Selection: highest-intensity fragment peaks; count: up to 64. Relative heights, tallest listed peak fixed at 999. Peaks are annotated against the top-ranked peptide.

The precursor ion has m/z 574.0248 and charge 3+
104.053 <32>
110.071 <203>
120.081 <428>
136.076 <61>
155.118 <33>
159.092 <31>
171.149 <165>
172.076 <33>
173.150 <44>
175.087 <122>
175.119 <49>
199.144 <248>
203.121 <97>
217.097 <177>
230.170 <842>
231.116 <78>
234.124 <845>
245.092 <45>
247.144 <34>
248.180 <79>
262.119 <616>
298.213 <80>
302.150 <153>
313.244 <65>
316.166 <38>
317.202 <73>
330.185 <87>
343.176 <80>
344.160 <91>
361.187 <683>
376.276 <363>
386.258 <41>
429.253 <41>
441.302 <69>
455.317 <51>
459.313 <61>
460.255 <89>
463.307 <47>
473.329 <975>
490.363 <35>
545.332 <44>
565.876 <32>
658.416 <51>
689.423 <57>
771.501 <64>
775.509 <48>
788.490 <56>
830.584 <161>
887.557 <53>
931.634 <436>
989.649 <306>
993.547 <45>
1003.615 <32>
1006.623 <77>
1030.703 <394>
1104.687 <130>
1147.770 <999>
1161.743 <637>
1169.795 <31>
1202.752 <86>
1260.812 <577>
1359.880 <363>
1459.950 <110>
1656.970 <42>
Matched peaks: 376.276: y1 +K[+229.1629]; 473.329: y2 +P; 830.584: y3 +K[+229.1629]; 931.634: y4 +T; 1030.703: y5 +V; 1161.743: y6 +M; 1260.812: y7 +V; 1359.880: y8 +V; 262.119: b2 +NF; 361.187: b3 +V; 460.255: b4 +V; 455.317: y2-H2O; 245.092: b2-NH3; 343.176: b3-H2O; 344.160: b3-NH3; 234.124: a2; 171.149: internal-VV-CO; 199.144: internal-VV; 203.121: internal-VM-CO; 231.116: internal-VM; 247.144: internal-FV; 298.213: internal-VVV; 330.185: internal-VVM; 429.253: internal-VVVM; 441.302: internal-TK[+229.1629]-H2O; 459.313: internal-TK[+229.1629]; 689.423: internal-MVTK[+229.1629]; 104.053: Imm-M; 120.081: Imm-F; 230.170: intact tag
Shortlist:
1. NFVVVMVTK[+229.1629]PK[+229.1629] [99%]
Chemical formula: C75[13C]8H140N16[15N]2O18S; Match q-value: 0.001; Protein: UV excision repair protein RAD23 homolog B (RAD23B, P54727); Position in protein: 68-78; Species: Homo sapiens; Observed mass: 1719.053 Da

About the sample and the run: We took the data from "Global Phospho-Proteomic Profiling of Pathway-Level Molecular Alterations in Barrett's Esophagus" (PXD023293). Origin (species): Homo sapiens. The sample: material: esophageal biopsy; multiplexed: Barrett's esophagus, paired adjacent normal and non-Barrett's control biopsies. Digestion enzyme: trypsin. Spectra were acquired on Q Exactive HF-X. Peaks come from MaxQuant's processed lists, in which most multiply charged fragments are given as 1+.